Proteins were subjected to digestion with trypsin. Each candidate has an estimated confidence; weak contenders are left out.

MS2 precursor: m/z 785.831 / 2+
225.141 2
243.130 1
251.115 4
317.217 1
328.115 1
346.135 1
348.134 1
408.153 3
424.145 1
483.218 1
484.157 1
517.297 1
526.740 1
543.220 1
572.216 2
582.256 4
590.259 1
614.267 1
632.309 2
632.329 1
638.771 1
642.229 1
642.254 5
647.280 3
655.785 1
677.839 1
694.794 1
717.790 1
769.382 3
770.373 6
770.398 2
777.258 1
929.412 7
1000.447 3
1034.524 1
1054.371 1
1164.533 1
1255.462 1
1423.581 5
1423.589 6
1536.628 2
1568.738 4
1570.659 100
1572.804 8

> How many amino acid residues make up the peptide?
Residue count: 13.

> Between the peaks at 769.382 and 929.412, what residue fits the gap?
The gap comes to 160.030. The residue that fits is cysteine (C) with carbamidomethylation, residue mass 160.031.

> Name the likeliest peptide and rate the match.
FMEYAC(+57.02)HDAEGIK, very strong, 99%

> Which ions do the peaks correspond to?
1570.659  p
929.412  y_8
1423.589  y_12
642.254  b_5
582.256  y_10 2+
1000.447  y_9
769.382  y_7
408.153  b_3
517.297  y_5
317.217  y_3
1054.371  b_8
632.329  y_6